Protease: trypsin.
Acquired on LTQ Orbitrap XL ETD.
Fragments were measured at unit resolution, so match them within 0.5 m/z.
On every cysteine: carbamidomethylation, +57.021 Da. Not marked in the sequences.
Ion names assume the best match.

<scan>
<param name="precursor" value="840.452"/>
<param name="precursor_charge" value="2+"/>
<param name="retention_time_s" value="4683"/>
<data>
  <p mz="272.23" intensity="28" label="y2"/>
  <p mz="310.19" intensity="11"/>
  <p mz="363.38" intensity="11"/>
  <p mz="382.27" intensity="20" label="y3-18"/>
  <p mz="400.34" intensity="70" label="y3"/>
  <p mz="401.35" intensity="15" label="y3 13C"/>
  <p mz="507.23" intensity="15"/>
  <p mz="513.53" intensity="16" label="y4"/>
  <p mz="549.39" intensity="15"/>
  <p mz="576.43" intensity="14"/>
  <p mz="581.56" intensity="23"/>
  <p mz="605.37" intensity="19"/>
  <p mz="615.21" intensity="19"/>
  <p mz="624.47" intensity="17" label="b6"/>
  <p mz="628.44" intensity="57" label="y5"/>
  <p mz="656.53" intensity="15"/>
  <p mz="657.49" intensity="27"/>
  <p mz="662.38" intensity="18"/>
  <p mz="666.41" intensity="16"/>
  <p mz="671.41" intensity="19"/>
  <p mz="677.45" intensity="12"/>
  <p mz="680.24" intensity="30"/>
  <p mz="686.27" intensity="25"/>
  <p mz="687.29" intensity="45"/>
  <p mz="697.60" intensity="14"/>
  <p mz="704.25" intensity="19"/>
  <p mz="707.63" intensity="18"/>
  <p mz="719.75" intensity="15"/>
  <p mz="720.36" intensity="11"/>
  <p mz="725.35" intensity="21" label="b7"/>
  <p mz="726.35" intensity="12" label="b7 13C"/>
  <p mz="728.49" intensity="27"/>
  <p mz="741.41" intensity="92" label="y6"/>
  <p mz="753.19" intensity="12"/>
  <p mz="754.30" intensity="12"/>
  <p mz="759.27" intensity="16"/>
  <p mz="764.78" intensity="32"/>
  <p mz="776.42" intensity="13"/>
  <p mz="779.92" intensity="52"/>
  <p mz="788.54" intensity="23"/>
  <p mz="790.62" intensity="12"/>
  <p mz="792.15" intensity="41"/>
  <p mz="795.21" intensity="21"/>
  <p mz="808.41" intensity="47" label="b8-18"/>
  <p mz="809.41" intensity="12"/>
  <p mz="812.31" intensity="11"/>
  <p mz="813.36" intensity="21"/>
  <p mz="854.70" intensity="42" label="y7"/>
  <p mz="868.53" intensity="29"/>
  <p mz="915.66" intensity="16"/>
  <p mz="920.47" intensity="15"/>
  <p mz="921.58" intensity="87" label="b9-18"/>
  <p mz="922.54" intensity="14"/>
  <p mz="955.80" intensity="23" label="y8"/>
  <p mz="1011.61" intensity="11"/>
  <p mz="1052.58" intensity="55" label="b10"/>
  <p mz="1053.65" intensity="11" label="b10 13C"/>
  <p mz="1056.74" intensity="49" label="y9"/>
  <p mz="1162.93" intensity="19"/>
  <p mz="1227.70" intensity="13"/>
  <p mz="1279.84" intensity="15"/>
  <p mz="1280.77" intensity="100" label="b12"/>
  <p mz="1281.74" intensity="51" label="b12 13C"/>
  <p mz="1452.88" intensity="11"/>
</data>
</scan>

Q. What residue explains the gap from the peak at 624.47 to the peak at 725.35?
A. With a residue mass of 101.05, threonine (T) matches the gap of 100.88.

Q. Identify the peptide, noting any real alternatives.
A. (pyro)-QAQEALTTILDIQPR
Estimated probability: 0.99